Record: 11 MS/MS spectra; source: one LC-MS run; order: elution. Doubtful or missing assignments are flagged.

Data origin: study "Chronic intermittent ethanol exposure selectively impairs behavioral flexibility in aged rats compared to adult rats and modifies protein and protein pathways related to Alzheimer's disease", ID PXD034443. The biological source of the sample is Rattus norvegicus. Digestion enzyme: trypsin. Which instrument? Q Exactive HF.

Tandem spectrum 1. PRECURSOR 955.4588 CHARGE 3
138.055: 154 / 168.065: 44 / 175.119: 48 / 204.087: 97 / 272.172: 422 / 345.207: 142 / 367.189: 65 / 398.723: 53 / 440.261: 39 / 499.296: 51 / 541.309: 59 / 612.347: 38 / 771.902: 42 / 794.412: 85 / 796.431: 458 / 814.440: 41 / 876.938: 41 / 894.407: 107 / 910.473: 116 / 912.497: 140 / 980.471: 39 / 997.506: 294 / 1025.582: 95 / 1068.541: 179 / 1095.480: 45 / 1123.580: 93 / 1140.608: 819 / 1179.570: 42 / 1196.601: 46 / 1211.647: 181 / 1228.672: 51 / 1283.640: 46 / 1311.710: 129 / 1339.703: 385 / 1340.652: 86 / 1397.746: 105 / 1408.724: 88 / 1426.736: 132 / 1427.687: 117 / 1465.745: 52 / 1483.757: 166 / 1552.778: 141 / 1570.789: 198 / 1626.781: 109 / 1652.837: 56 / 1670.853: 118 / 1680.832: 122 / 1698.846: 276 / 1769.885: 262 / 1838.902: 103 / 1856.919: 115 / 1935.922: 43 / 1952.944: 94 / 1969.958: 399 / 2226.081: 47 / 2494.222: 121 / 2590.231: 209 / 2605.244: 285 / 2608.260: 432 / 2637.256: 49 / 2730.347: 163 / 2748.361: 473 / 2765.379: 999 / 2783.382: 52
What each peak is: 175.119 is y1 +R, 272.172 is y2 +P, 894.407 is y8, 1095.480 is y10 +SN, 912.497 is b5, 1025.582 is b6 +I, 1140.608 is b7 +D, 1211.647 is b8 +A, 1339.703 is b9 +Q, 1426.736 is b10 +S, 1483.757 is b11 +G, 1570.789 is b12 +S, 1698.846 is b13 +Q, 1769.885 is b14 +A, 1856.919 is b15 +S, 2226.081 is b19, 440.261 is y4-H3PO4, 541.309 is y5-H3PO4, 612.347 is y6-H3PO4, 796.431 is y8-H3PO4, 398.723 is y8-H3PO4^2, 910.473 is y9-H3PO4, 997.506 is y10-H3PO4, 1068.541 is y11-H3PO4, 1196.601 is y12-H3PO4, 1283.640 is y13-H3PO4, 1340.652 is y14-H3PO4, 1427.687 is y15-H3PO4, 1626.781 is y17-H3PO4, 1123.580 is b7-NH3, 1408.724 is b10-H2O, 1465.745 is b11-H2O, 1552.778 is b12-H2O, 1680.832 is b13-H2O, 876.938 is b14-NH3^2, 1838.902 is b15-H2O, 1952.944 is b16-H2O, 1311.710 is a9, 1670.853 is a13
Matches:
#1 [+304.2071]-REHANIDAQSGSQASNPSATVS[+79.9663]PR, highly likely, 95%
Modified residues: a TMTpro tag on the N-terminus and phosphorylation on S22; Molecular formula: C107[13C]7H188N37[15N]2O45P; Error: +0.4 ppm; Bond coverage: 15 of 23; Source protein: NAD-dependent protein deacetylase sirtuin-2 (Sirt2, Q5RJQ4); Position in protein: 309-332; Organism: Rattus norvegicus; Observed mass: 2863.355 Da

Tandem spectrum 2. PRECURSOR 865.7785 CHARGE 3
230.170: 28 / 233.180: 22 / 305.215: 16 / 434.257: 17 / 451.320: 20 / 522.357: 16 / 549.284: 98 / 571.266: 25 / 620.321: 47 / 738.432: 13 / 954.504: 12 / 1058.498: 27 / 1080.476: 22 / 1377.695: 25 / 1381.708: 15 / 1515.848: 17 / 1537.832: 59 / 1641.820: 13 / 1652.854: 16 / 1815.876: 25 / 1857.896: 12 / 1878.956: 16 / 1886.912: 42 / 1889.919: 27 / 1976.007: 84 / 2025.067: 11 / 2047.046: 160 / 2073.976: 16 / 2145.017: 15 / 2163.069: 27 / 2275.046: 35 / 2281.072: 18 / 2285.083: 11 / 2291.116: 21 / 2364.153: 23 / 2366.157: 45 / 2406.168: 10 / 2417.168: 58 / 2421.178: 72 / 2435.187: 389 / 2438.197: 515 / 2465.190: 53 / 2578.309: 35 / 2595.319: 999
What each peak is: 451.320 is y1 +K[+304.2071], 522.357 is y2 +A, 738.432 is y4 +SE, 954.504 is y6 +SE, 1537.832 is y8 +K[+304.2071]E[+21.9819], 1652.854 is y9 +D, 1878.956 is y11 +PE, 1976.007 is y12 +P, 2047.046 is y13 +A, 434.257 is b1 +[+304.2071]-E, 549.284 is b2 +D, 620.321 is b3 +A, 1058.498 is b7, 1641.820 is b9 +K[+304.2071]E[+21.9819], 1857.896 is b11 +SE, 2073.976 is b13 +SE, 2145.017 is b14 +A, 2595.319 is precursor, 305.215 is tag ion
Matches:
#1 [+304.2071]-EDAPPEDK[+304.2071]ESESEAK[+304.2071] plus a sodium ion in place of a proton (+21.982 Da), site not determined, highly likely, 90%
Source protein: Phosphatidate cytidylyltransferase 2 (Cds2, Q91XU8); Position in protein: 11-25; Organism: Rattus norvegicus; Observed mass: 2594.314 Da

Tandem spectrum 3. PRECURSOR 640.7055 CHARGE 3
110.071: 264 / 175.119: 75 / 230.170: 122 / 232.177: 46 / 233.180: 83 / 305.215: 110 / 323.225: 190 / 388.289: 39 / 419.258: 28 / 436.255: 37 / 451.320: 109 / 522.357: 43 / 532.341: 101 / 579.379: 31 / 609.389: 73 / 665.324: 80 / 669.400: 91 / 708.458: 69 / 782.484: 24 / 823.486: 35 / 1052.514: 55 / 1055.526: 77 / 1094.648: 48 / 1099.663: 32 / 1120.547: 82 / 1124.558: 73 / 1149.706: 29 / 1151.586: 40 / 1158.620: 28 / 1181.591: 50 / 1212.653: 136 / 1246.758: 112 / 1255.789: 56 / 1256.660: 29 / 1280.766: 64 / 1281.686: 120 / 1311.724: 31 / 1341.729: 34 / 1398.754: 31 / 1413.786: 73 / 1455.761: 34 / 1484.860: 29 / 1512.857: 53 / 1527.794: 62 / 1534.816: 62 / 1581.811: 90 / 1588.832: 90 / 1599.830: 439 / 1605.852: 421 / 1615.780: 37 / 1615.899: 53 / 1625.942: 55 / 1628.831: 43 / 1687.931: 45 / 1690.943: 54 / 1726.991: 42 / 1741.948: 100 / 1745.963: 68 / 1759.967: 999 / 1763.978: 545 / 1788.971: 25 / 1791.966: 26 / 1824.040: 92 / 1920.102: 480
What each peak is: 451.320 is y1 +K[+304.2071], 522.357 is y2 +A, 609.389 is y3 +S, 708.458 is y4 +V, 823.486 is y5 +D, 1255.789 is y6 +K[+304.2071], 1484.860 is y8 +ND, 436.255 is b1 +[+304.2071]-M, 665.324 is b3 +ND, 1212.653 is b5 +K[+304.2071]D, 1311.724 is b6 +V, 1398.754 is b7 +S, 1920.102 is precursor, 305.215 is tag ion
Matches:
#1 [+304.2071]-MNDK[+304.2071]DVSAK[+304.2071], highly likely, 90%
Modified residues: a TMTpro tag on the N-terminus, a TMTpro tag on K4 and a TMTpro tag on K9; Molecular formula: C64[13C]21H145N15[15N]6O25S; Error: -1.1 ppm; Bond coverage: 7 of 8; Source protein: Heat shock protein 105 kDa (Hsph1, Q66HA8); Position in protein: 292-300; Organism: Rattus norvegicus; Observed mass: 1919.095 Da; Termini: one end was not made by the enzyme

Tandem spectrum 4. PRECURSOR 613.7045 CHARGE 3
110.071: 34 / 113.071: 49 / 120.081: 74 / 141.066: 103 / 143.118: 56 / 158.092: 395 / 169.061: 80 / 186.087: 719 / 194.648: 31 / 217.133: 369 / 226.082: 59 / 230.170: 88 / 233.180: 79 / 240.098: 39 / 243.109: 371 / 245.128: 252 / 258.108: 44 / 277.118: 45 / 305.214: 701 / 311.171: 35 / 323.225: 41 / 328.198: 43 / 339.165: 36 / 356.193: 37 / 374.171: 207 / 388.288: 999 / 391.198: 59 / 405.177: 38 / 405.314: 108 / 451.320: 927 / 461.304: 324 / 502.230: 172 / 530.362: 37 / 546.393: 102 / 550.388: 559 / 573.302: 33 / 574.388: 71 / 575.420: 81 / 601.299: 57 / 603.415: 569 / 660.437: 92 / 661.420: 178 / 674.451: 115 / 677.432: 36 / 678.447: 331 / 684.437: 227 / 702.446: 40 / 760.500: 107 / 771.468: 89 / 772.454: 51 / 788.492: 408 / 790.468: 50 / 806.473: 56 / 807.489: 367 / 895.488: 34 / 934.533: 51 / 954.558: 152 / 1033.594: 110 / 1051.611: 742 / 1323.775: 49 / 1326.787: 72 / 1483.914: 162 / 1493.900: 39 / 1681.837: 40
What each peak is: 451.320 is y1 +K[+304.2071], 550.388 is y2 +V, 678.447 is y3 +Q, 807.489 is y4 +E, 954.558 is y5 +F, 1051.611 is y6 +P, 1483.914 is y7 +K[+304.2071], 186.087 is b2 +NA, 243.109 is b3 +G, 356.193 is b4 +L, 788.492 is b5 +K[+304.2071], 660.437 is y3-H2O, 661.420 is y3-NH3, 790.468 is y4-NH3, 1033.594 is y6-H2O, 169.061 is b2-NH3, 226.082 is b3-NH3, 339.165 is b4-NH3, 771.468 is b5-NH3, 158.092 is a2, 328.198 is a4, 760.500 is a5, 217.133 is internal-PF-CO, 240.098 is internal-EQ-H2O, 245.128 is internal-PF, 258.108 is internal-EQ, 277.118 is internal-FE, 374.171 is internal-PFE, 405.177 is internal-FEQ, 502.230 is internal-PFEQ, 530.362 is internal-K[+304.2071]P, 546.393 is internal-LK[+304.2071], 601.299 is internal-PFEQV, 603.415 is internal-GLK[+304.2071], 674.451 is internal-AGLK[+304.2071], 677.432 is internal-K[+304.2071]PF, 806.473 is internal-K[+304.2071]PFE, 120.081 is imm F, 305.214 is tag ion
Matches:
#1 NAGLK[+304.2071]PFEQVK[+304.2071], almost certain, 99%
Modified residues: a TMTpro tag on K5 and a TMTpro tag on K11; Molecular formula: C72[13C]14H141N17[15N]4O22; Error: +0.3 ppm; Bond coverage: 9 of 10; Source protein: Long-chain-fatty-acid--CoA ligase 1 (Acsl1, P18163); Position in protein: 645-655; Organism: Rattus norvegicus; Observed mass: 1838.092 Da

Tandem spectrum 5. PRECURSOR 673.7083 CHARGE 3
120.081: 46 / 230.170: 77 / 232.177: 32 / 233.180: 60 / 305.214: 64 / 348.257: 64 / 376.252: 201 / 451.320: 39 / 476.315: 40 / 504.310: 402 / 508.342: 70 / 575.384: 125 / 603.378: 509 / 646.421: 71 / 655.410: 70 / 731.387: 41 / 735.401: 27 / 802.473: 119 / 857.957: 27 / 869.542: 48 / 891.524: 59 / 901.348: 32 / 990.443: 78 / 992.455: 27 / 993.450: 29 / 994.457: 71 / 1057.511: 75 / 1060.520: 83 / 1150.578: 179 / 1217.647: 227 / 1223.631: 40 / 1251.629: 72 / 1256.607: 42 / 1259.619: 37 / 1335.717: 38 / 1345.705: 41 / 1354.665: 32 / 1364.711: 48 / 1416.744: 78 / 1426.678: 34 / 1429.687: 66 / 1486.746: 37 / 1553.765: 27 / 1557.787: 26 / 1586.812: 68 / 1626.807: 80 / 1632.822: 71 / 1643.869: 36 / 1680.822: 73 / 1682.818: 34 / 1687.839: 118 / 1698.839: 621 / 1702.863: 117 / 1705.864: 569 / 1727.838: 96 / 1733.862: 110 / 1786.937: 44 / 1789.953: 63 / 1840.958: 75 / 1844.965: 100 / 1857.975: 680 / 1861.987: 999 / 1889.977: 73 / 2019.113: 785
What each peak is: 451.320 is y1 +K[+304.2071], 508.342 is y2 +G, 655.410 is y3 +F, 869.542 is y5 +TI, 1217.647 is y9, 1345.705 is y10 +Q, 1416.744 is y11 +A, 1643.869 is y13 +QV, 376.252 is b1 +[+304.2071]-A, 504.310 is b2 +Q, 603.378 is b3 +V, 802.473 is b5 +AQ, 1150.578 is b9, 1251.629 is b10 +T, 1364.711 is b11 +I, 348.257 is a1, 476.315 is a2, 575.384 is a3, 1223.631 is a10, 2019.113 is precursor, 120.081 is imm F, 305.214 is tag ion
Matches:
#1 [+304.2071]-AQVAQPGGDTIFGK[+304.2071] plus a sodium ion in place of a proton (+21.982 Da), site not determined, highly likely, 90%
Source protein: Adenosine 5'-monophosphoramidase HINT1 (Hint1, P62959); Position in protein: 8-21; Organism: Rattus norvegicus; Observed mass: 2018.103 Da

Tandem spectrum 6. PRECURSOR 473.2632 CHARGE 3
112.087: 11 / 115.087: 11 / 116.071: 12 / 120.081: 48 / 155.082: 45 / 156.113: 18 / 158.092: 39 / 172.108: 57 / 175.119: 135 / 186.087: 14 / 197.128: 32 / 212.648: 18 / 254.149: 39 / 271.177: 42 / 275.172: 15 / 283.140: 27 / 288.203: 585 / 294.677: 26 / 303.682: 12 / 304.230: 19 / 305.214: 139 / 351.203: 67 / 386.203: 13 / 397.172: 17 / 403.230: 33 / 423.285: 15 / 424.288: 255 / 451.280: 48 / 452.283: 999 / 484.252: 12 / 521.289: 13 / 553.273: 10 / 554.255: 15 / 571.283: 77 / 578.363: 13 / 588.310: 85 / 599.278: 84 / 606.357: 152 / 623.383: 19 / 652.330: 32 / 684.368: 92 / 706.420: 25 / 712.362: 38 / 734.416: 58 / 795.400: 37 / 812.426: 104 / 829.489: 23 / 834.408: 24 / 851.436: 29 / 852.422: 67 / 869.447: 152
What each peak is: 175.119 is y1 +R, 288.203 is y2 +L, 403.230 is y3 +D, 571.283 is y5 +N[-17.0265]A, 684.368 is y6 +L, 812.426 is y7 +Q, 869.447 is y8 +G, 452.283 is b1 +[+304.2071]-F, 606.357 is b3 +PG, 734.416 is b4 +Q, 158.092 is y1-NH3, 271.177 is y2-NH3, 386.203 is y3-NH3, 553.273 is y5-H2O, 554.255 is y5-NH3, 795.400 is y7-NH3, 851.436 is y8-H2O, 852.422 is y8-NH3, 829.489 is b5-H2O, 424.288 is a1, 578.363 is a3, 706.420 is a4, 155.082 is internal-PG, 186.087 is internal-GQ, 283.140 is internal-PGQ, 397.172 is internal-LN[-17.0265]AD, 112.087 is imm R-NH3, 120.081 is imm F, 305.214 is tag ion
Matches:
#1 [+304.2071]-FPGQLN[-17.0265]ADLR, more likely than not, 75%
#2 another sequence or form, less likely, 25%
Observed mass: 1416.768 Da

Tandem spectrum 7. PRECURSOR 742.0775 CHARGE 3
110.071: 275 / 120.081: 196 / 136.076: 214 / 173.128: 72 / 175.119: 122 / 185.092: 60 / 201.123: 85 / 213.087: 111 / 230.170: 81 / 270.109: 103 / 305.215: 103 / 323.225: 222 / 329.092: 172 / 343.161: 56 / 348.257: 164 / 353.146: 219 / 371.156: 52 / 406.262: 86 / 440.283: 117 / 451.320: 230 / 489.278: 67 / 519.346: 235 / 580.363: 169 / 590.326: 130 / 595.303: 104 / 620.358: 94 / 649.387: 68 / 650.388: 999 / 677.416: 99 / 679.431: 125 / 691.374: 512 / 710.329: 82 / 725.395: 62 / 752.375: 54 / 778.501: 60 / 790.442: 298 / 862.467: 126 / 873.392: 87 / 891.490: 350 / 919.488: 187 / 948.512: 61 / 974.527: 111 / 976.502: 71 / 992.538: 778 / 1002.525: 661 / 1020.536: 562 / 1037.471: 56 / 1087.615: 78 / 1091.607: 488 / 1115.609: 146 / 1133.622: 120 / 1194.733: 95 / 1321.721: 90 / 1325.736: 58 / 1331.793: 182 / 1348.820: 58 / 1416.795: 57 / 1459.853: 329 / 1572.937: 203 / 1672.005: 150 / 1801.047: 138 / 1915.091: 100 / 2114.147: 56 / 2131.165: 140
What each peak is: 175.119 is y1 +R, 489.278 is y4 +VQS, 590.326 is y5 +T, 691.374 is y6 +T, 790.442 is y7 +V, 891.490 is y8 +T, 992.538 is y9 +T, 1091.607 is y10 +V, 406.262 is b1 +[+304.2071]-T, 519.346 is b2 +I, 650.388 is b3 +M, 862.467 is b5 +PD, 919.488 is b6 +G, 1020.536 is b7 +T, 1133.622 is b8 +I, 974.527 is y9-H2O, 1002.525 is b7-H2O, 1115.609 is b8-H2O, 173.128 is internal-VT-CO, 185.092 is internal-PD-CO, 201.123 is internal-VT, 213.087 is internal-PD, 270.109 is internal-PDG, 371.156 is internal-PDGT, 305.215 is tag ion
Matches:
#1 [+304.2071]-TIMPDGTIVTTVTTVQSR, almost certain, 99%
Modified residues: a TMTpro tag on the N-terminus; Molecular formula: C89[13C]7H167N23[15N]2O32S; Error: +0.1 ppm; Bond coverage: 14 of 17; Source protein: C2CD2-like (C2cd2l, F7EUW3); Position in protein: 438-455; Organism: Rattus norvegicus; Observed mass: 2223.211 Da

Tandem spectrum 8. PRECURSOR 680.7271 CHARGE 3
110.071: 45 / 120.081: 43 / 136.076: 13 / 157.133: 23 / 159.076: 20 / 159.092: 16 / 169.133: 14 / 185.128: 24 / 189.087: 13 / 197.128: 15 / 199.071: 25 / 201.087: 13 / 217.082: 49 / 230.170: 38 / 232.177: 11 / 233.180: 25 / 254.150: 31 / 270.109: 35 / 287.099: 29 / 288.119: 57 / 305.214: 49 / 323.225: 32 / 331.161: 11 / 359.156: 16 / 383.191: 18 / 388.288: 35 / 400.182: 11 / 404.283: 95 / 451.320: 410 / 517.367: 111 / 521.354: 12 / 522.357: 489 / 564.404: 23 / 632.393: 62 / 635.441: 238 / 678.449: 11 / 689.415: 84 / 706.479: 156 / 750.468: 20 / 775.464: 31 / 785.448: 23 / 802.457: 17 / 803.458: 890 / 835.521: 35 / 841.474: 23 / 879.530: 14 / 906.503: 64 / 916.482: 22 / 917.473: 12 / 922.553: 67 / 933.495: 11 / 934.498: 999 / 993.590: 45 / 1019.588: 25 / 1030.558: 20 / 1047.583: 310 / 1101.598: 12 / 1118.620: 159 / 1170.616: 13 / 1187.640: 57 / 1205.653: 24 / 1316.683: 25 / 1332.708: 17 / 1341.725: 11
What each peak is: 451.320 is y1 +K[+304.2071], 522.357 is y2 +A, 635.441 is y3 +L, 706.479 is y4 +A, 835.521 is y5 +E, 922.553 is y6 +S, 993.590 is y7 +A, 404.283 is b1 +[+304.2071]-V, 517.367 is b2 +L, 632.393 is b3 +N[+0.9840], 689.415 is b4 +G, 803.458 is b5 +N, 934.498 is b6 +M, 1047.583 is b7 +L, 1118.620 is b8 +A, 1205.653 is b9 +S, 785.448 is b5-H2O, 916.482 is b6-H2O, 917.473 is b6-NH3, 1030.558 is b7-NH3, 1101.598 is b8-NH3, 1187.640 is b9-H2O, 1316.683 is b10-H2O, 775.464 is a5, 906.503 is a6, 1019.588 is a7, 157.133 is internal-LA-CO, 159.076 is internal-AS, 185.128 is internal-LA, 189.087 is internal-SE-CO, 199.071 is internal-SE-H2O, 201.087 is internal-EA, 217.082 is internal-SE, 270.109 is internal-ASE-H2O, 287.099 is internal-N[+0.9840]GN, 288.119 is internal-ASE, 359.156 is internal-ASEA, 400.182 is internal-LN[+0.9840]GN, 305.214 is tag ion
Matches:
#1 [+304.2071]-VLN[+0.9840]GNMLASEALAK[+304.2071], almost certain, 99%
Modified residues: a TMTpro tag on the N-terminus, deamidation on N3 and a TMTpro tag on K14; Molecular formula: C77[13C]14H156N18[15N]4O27S; Error: +0.6 ppm; Bond coverage: 13 of 13; Source protein: inositol-1,4-bisphosphate 1-phosphatase (Inpp1, A0ABK0LV86); Position in protein: 157-170; Organism: Rattus norvegicus; Observed mass: 2039.159 Da

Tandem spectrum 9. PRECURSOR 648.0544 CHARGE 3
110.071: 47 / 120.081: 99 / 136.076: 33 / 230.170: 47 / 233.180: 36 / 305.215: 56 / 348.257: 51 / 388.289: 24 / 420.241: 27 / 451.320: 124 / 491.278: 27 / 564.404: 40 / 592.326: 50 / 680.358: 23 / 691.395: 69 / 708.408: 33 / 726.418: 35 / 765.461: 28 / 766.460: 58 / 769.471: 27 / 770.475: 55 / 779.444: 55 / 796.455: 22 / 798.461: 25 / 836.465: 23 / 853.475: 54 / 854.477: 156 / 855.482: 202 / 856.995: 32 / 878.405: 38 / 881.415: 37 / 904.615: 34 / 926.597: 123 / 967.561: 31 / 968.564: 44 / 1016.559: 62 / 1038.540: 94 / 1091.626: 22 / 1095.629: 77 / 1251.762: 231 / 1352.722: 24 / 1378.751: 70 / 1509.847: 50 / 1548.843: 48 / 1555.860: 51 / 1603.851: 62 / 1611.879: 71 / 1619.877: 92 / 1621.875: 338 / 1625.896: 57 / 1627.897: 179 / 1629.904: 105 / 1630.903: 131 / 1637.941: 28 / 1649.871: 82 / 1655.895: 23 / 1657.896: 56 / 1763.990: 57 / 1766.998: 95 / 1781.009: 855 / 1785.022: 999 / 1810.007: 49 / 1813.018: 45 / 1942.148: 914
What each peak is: 451.320 is y1 +K[+304.2071], 564.404 is y2 +I, 904.615 is y5 +VLQ, 1251.762 is y8 +PLD[+21.9819], 491.278 is b2 +[+304.2071]-GE, 592.326 is b3 +T, 691.395 is b4 +V, 1038.540 is b7 +PLD[+21.9819], 1378.751 is b10 +VLQ, 1942.148 is precursor, 305.215 is tag ion
Matches:
#1 [+304.2071]-GETVPLDVLQIK[+304.2071] with a sodium ion in place of a proton (+21.982 Da); the site is not settled, about even, 40%
#2 another sequence or form, about even, 60%
Observed mass: 1941.141 Da

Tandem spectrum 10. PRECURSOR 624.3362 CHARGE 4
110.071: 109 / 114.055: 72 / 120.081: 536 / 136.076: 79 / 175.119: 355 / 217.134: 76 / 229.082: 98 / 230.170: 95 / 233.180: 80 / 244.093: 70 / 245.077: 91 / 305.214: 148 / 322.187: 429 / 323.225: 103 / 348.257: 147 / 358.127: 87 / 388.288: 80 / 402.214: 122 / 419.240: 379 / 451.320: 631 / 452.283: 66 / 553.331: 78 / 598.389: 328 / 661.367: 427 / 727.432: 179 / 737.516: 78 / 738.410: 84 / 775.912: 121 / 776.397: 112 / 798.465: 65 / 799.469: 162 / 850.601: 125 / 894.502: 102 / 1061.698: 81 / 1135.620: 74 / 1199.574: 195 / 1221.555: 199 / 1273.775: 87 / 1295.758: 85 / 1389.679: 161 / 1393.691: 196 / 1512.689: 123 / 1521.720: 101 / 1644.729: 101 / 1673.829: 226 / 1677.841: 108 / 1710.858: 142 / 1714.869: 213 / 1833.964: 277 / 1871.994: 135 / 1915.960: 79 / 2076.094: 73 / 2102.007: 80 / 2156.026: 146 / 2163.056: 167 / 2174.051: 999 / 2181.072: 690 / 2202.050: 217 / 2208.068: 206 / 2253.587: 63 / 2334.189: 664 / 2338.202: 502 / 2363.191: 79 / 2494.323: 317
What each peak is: 175.119 is y1 +R, 322.187 is y2 +F, 419.240 is y3 +P, 661.367 is y5 +LE, 776.397 is y6 +D, 1199.574 is y9 +FFE, 1644.729 is y13, 737.516 is b1 +[+304.2071]-K[+304.2071], 850.601 is b2 +I, 1061.698 is b4 +PN, 1295.758 is b6 +PD[+21.9819], 1833.964 is b10, 2076.094 is b12 +LE, 402.214 is y3-NH3, 2494.323 is precursor, 120.081 is imm F, 305.214 is tag ion
Matches:
#1 [+304.2071]-K[+304.2071]IPNPDFFEDLEPFR plus a sodium ion in place of a proton (+21.982 Da), site not determined, highly likely, 90%
Source protein: Calnexin (Canx, P35565); Position in protein: 402-416; Organism: Rattus norvegicus; Observed mass: 2493.316 Da

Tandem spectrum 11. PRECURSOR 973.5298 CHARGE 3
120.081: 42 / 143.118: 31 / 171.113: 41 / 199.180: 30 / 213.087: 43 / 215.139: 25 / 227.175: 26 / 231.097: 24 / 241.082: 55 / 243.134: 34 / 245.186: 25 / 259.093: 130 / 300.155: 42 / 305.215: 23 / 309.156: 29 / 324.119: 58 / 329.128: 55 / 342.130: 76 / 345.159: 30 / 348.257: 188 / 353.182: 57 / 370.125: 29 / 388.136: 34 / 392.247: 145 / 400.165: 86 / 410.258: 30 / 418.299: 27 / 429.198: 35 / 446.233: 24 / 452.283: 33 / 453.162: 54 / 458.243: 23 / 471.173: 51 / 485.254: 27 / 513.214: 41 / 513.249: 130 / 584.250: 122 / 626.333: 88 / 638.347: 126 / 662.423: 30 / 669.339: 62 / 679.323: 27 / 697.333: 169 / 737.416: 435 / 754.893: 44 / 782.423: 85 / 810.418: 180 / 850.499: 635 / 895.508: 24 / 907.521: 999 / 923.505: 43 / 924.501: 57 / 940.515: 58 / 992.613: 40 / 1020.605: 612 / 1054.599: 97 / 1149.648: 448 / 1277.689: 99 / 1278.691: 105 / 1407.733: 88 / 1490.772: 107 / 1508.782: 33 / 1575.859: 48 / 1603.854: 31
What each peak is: 245.186 is y2 +LL, 1054.599 is y10, 452.283 is b1 +[+304.2071]-F, 638.347 is b3 +AD, 737.416 is b4 +V, 850.499 is b5 +L, 907.521 is b6 +G, 1020.605 is b7 +L, 1149.648 is b8 +E, 1278.691 is b9 +E, 1407.733 is b10 +E, 1508.782 is b11 +T, 227.175 is y2-H2O, 1490.772 is b11-H2O, 1603.854 is b12-H2O, 992.613 is a7, 143.118 is internal-LG-CO, 171.113 is internal-LG, 213.087 is internal-ET-H2O, 215.139 is internal-TL, 231.097 is internal-ET, 241.082 is internal-EE-H2O, 243.134 is internal-LE, 259.093 is internal-EE, 300.155 is internal-GLE, 329.128 is internal-PAC[+57.0215], 345.159 is internal-C[+57.0215]AL, 353.182 is internal-PSPA, 370.125 is internal-EEE-H2O, 388.136 is internal-EEE, 400.165 is internal-PAC[+57.0215]A, 429.198 is internal-GLEE, 458.243 is internal-C[+57.0215]ALL, 513.214 is internal-PSPAC[+57.0215], 513.249 is internal-PAC[+57.0215]AL, 584.250 is internal-PSPAC[+57.0215]A, 626.333 is internal-PAC[+57.0215]ALL, 120.081 is imm F, 305.215 is tag ion
Matches:
#1 [+304.2071]-FADVLGLEEETLGSVPSPAC[+57.0215]ALLLL, almost certain, 99%
Modified residues: a TMTpro tag on the N-terminus and carbamidomethylation on C20; Molecular formula: C126[13C]7H217N27[15N]2O41S; Error: -0.3 ppm; Bond coverage: 12 of 24; Source protein: Ubiquitin carboxyl-terminal hydrolase isozyme L1 (Uchl1, Q00981); Position in protein: 28-52; Organism: Rattus norvegicus; Observed mass: 2917.568 Da; Termini: one end was not made by the enzyme